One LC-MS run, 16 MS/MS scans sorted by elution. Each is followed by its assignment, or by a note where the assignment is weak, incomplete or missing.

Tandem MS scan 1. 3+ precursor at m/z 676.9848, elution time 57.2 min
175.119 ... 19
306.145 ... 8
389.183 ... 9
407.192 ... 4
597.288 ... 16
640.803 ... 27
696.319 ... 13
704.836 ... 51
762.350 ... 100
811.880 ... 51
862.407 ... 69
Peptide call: TGFTVDQSPTNNHDRSPR
Probability: 90%
Peaks accounted for: y1 at 175.12; y10 2+ at 597.29; y11 2+ at 640.80; y12 2+ at 704.84; y13 2+ at 762.35; y14 2+ at 811.88; y15 2+ at 862.41; b3 at 306.15; b4 at 407.19; y12-NH3 2+ at 696.32; b4-H2O at 389.18

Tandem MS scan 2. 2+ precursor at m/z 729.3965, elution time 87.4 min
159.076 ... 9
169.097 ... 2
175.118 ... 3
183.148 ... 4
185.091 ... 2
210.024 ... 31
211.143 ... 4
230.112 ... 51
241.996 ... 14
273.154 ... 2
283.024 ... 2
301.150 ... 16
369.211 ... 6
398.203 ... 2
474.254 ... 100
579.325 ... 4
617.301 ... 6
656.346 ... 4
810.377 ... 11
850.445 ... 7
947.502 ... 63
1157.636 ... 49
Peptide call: SAAAPLPPLAEQHR
Probability: 99%
Peaks accounted for: y1 at 175.12; y7 at 850.45; y8 at 947.50; y8 2+ at 474.25; y10 at 1157.64; y10 2+ at 579.33; b2 at 159.08; b3 at 230.11; b4 at 301.15; b5 at 398.20; a4 at 273.15; internal AP at 169.10; internal PL-CO at 183.15; internal PL at 211.14

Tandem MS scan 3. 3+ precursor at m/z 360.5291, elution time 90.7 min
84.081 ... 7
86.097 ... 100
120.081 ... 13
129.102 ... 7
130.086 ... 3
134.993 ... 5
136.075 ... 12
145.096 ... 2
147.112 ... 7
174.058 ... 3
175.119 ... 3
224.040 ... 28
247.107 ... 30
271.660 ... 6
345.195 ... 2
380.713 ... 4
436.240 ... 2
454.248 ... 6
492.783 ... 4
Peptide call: ATFAFPGGRR
Probability: 90%
Peaks accounted for: y1 at 175.12; y5 2+ at 271.66; y6 2+ at 345.20; y7 2+ at 380.71; y8 2+ at 454.25; a2 at 145.10; immonium F at 120.08

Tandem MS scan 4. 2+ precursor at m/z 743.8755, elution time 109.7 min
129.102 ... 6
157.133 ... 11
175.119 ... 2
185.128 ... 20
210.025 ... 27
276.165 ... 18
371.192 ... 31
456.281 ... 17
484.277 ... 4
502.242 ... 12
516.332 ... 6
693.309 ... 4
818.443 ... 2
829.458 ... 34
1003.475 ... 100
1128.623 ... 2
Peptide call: ALEGIPNVSSGADTR
Probability: 90%
Peaks accounted for: y1 at 175.12; y2 at 276.17; y7 at 693.31; y10 at 1003.48; y10 2+ at 502.24; b2 at 185.13; b4 at 371.19; b5 at 484.28; a2 at 157.13; a5 at 456.28

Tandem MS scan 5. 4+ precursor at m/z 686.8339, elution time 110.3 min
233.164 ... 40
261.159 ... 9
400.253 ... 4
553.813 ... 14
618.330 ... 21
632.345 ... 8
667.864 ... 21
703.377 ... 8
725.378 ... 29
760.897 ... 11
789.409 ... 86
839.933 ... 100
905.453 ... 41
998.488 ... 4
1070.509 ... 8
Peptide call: IFSEQGSWMTGADVEGGNKGHRPGVK
Probability: 90%
Peaks accounted for: y4 at 400.25; y11 2+ at 553.81; y12 2+ at 618.33; y13 2+ at 667.86; y14 2+ at 725.38; y15 2+ at 760.90; y16 2+ at 789.41; y17 2+ at 839.93; y18 2+ at 905.45; y19 2+ at 998.49; y21 2+ at 1070.51; b2 at 261.16; a2 at 233.16

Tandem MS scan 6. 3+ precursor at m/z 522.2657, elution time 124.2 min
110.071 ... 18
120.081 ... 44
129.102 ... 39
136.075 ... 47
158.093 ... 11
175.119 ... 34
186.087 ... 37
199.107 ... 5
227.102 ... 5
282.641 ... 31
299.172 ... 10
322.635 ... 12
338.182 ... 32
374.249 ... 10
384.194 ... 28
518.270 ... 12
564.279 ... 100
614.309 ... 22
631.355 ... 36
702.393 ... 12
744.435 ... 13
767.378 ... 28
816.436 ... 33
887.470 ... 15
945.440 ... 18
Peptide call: [Gln->pyro-Glu]-QVIGHLANANPEYR
Probability: 99%
Peaks accounted for: y1 at 175.12; y2 at 338.18; y4 at 564.28; y4 2+ at 282.64; b5 at 518.27; b6 at 631.36; b7 at 702.39; b8 at 816.44; b9 at 887.47; b12 2+ at 614.31; y1-NH3 at 158.09; internal AN at 186.09; internal PE-CO at 199.11; internal PE at 227.10; internal LAN at 299.17; immonium H at 110.07; immonium Y at 136.08

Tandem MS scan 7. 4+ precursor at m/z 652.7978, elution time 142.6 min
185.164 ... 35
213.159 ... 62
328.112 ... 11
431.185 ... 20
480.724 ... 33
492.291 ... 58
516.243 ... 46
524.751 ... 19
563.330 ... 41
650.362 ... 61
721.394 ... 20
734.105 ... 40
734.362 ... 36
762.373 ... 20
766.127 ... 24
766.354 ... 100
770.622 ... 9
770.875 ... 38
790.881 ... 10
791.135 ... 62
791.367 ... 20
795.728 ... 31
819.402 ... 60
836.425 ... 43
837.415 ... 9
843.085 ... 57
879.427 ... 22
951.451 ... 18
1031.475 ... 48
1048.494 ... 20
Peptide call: SAAHGHWNVAWNDNPDDASAAFVR
Probability: 90%
Peaks accounted for: y4 at 492.29; y5 at 563.33; y6 at 650.36; y7 at 721.39; y8 at 836.43; y9 at 951.45; y10 at 1048.49; y10 2+ at 524.75; b8 2+ at 431.19; b9 2+ at 480.72; b10 at 1031.48; b10 2+ at 516.24; y8-NH3 at 819.40; internal PDD at 328.11

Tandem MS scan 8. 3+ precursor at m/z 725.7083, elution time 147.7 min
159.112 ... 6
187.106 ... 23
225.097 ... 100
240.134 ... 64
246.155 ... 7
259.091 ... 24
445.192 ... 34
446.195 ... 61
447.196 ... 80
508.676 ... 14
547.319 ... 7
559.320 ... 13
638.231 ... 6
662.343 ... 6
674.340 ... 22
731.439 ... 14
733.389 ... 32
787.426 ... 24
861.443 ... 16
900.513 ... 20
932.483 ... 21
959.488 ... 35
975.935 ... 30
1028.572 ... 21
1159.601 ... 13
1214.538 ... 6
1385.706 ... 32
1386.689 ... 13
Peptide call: EKGEAFKPLNEAQAMAALEK
Probability: 90%
Peaks accounted for: y7 at 733.39; y8 at 861.44; y9 at 932.48; y13 at 1385.71; y18 2+ at 959.49; b2-H2O at 240.13
Probable co-eluting peptide: SHC[Carbamidomethyl]SYDEHMQLIDAIEAR (3+), giving b2 at 225.10; y2 at 246.16; y5 at 559.32; y6 at 674.34; y7 at 787.43; y8 at 900.51; y9 at 1028.57

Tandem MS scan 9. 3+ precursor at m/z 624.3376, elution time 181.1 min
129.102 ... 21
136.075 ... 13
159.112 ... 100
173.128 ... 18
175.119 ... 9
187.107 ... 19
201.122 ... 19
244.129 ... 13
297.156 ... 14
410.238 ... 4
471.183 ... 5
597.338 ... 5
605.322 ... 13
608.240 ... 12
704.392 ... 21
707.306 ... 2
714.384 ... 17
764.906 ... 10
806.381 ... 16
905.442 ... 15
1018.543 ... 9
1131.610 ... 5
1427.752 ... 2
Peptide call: SVGVTPAQLLVVVHHADE
Probability: 99%
Peaks accounted for: y4 at 471.18; y5 at 608.24; y6 at 707.31; y7 at 806.38; y8 at 905.44; y10 at 1131.61; y13 at 1427.75; y13 2+ at 714.38; y14 2+ at 764.91; b2 at 187.11; b3 at 244.13; a2 at 159.11; internal VT-CO at 173.13; internal VT at 201.12; internal PAQ at 297.16; internal PAQL at 410.24

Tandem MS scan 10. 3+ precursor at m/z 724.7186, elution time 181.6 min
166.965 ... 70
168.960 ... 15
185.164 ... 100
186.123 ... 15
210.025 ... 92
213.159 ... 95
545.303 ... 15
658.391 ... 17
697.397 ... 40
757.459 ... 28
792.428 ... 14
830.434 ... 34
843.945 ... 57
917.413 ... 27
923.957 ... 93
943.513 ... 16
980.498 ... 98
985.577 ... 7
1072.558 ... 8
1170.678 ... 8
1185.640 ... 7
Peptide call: VLLC[Carbamidomethyl]GC[Carbamidomethyl]GELGKEVVIELQR
Probability: 90%
Peaks accounted for: y4 at 545.30; y5 at 658.39; y6 at 757.46; y8 at 985.58; y10 at 1170.68; y15 2+ at 843.95; y16 2+ at 923.96; y17 2+ at 980.50; b2 at 213.16; a2 at 185.16; internal GK at 186.12
Probable co-eluting peptide: YTLELNLEEAVR (2+), giving y7 at 830.43; y8 at 943.51; y9 at 1072.56; y10 at 1185.64

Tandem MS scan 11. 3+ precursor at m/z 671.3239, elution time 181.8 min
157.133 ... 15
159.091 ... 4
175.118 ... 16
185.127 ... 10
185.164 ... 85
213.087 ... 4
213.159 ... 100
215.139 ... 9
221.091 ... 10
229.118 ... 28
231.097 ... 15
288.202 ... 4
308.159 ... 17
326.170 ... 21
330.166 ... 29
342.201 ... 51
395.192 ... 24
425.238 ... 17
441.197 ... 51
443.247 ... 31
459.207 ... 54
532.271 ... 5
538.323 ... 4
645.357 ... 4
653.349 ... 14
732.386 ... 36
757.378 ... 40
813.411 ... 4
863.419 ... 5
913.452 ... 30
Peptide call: YGVDTGKDLAEMSLDELR
Probability: 90%
Peaks accounted for: y1 at 175.12; y2 at 288.20; y4 at 532.27; y5 at 645.36; y6 at 732.39; y7 at 863.42; b2 at 221.09

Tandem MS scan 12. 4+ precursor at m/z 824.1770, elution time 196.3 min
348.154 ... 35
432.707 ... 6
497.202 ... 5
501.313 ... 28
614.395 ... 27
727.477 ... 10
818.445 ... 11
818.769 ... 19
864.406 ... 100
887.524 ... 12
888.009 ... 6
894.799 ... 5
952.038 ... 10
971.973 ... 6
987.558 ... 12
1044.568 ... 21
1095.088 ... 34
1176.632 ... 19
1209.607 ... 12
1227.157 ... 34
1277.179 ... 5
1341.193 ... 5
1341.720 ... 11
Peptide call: VNGNEVEVTYTNAEGEQKITFDKLIVAVGR
Probability: 90%
Peaks accounted for: y5 at 501.31; y6 at 614.40; y7 at 727.48; y16 2+ at 887.52; y17 2+ at 952.04; y18 2+ at 987.56; y19 2+ at 1044.57; y20 2+ at 1095.09; y21 2+ at 1176.63; y22 2+ at 1227.16; y22 3+ at 818.45; y24 2+ at 1341.19; b5-NH3 at 497.20

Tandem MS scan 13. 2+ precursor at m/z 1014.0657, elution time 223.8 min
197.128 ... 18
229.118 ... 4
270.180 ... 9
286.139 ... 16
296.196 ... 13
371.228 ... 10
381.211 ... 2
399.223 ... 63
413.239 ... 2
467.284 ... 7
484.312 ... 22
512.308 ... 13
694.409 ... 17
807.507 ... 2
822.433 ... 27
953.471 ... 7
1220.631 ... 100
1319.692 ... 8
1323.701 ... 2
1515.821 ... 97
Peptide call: LGVEIPVVPGIMPITNYSK
Probability: 90%
Peaks accounted for: y7 at 822.43; y8 at 953.47; y11 at 1220.63; y12 at 1319.69; y14 at 1515.82; b3 at 270.18; b4 at 399.22; b5 at 512.31; b4-H2O at 381.21; a4 at 371.23; a5 at 484.31; internal PV at 197.13; internal VE at 229.12; internal GVE at 286.14; internal PVV at 296.20

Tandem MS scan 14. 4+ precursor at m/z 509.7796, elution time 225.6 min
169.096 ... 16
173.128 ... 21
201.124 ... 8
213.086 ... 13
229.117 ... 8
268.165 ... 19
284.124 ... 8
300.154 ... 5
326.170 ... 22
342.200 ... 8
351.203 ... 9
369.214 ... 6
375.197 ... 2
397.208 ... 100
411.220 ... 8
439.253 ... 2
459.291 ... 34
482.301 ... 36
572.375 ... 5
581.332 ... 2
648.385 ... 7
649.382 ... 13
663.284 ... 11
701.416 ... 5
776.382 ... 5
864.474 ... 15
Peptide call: SILEGVLLDTMYEIPSKK
Probability: 90%
Peaks accounted for: y4 at 459.29; y5 at 572.38; y6 at 701.42; y7 at 864.47; b2 at 201.12; b6-H2O at 581.33; a2 at 173.13; internal LEG at 300.15; internal LLD at 342.20

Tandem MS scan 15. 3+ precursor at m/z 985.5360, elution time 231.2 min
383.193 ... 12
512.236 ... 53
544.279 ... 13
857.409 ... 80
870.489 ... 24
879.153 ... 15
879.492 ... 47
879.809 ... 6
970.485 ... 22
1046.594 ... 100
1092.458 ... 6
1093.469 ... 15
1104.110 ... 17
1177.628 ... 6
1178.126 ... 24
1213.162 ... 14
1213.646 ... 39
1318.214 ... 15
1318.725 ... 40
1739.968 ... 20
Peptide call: GVYPIAFDPAALPADKVSQAAVDELLKR
Probability: 30%
Other candidates: GVYPIAFDPAALPADKVSQAAVDELIKR (confidence 30%); another sequence or form (confidence 40%)
Peaks accounted for (best match): y16 at 1739.97; y16 2+ at 870.49; y20 2+ at 1046.59; y21 2+ at 1104.11; y23 2+ at 1213.16; y25 3+ at 879.15; internal PIAFD at 544.28

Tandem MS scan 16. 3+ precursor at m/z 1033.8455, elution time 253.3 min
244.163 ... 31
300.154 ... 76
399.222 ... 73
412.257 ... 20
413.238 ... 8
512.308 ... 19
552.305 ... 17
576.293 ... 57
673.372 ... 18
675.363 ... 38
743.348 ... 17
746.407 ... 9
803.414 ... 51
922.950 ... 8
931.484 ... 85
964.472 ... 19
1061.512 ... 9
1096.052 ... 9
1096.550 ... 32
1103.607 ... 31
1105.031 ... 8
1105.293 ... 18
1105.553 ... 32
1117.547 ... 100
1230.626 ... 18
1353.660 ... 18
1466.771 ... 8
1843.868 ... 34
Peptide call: AEVVLPSGGIWM[Oxidation]PDSGDAALWQQVC[Carbamidomethyl]QLR
Probability: 90%
Peaks accounted for: y4 at 576.29; y5 at 675.36; y6 at 803.41; y7 at 931.48; y8 at 1117.55; y9 at 1230.63; y16 at 1843.87; b3 at 300.15; b4 at 399.22; b5 at 512.31

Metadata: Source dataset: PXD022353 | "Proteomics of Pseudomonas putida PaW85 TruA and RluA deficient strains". Biological source: Pseudomonas putida KT2440. Experimental condition: strain: PaW85 (KT2440 isogenic); material: whole cells; genotype: rluA deletion; medium: M9 glucose + casamino acids; time: mid-log phase. The digest was prepared with trypsin. The experiment used LTQ Orbitrap XL as its mass spectrometer.